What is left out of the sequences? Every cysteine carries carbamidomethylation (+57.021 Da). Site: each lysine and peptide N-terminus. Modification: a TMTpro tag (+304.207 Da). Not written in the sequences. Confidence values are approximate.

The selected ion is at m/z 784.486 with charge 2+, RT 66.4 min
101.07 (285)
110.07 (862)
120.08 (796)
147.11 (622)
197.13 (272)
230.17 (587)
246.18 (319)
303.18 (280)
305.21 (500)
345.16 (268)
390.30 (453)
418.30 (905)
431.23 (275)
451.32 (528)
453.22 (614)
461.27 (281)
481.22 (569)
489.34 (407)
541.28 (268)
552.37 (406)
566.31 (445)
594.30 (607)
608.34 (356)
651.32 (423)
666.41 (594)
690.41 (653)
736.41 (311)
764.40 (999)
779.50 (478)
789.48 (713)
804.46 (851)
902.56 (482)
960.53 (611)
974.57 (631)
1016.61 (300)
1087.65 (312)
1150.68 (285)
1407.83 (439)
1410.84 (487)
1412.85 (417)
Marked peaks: 305.21 is tag ion | 390.30 is a1+ | 418.30 is b1+ | 451.32 is y1+ | 489.34 is b2+ | 552.37 is y2+ | 666.41 is y3+ | 690.41 is b4+ | 779.50 is y4+ | 789.48 is b5+ | 902.56 is b6+ | 1016.61 is b7+ | 1150.68 is y8+
Rank 1: IASNVLNTK (99%)
Modified residues: only the fixed ones
Molecular formula: C57[13C]14H124N14[15N]4O20
Bond coverage: 7 of 8
From protein: General transcription factor 3C polypeptide 1 (GTF3C1, Q12789)
Position in protein: 1278-1286
Species: Homo sapiens
Neutral mass: 1566.957 Da
Order taken from the database: S3-N4

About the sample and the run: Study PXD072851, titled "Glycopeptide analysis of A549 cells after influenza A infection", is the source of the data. Host proteins cross-linked to influenza A haemagglutinin were knocked down by siRNA in A549 cells, and the effect on the host proteome and on haemagglutinin glycosylation after infection was measured. Full proteome and glycopeptide-enriched samples were TMT-labelled, pooled and pre-fractionated before LC-MS/MS; these runs are full-proteome fractions of one TMT set. Experimental condition: organism: Homo sapiens; influenza A virus; strain: A549; material: cells; fraction: F14. The proteins had been digested by trypsin. Fragmentation used: HCD.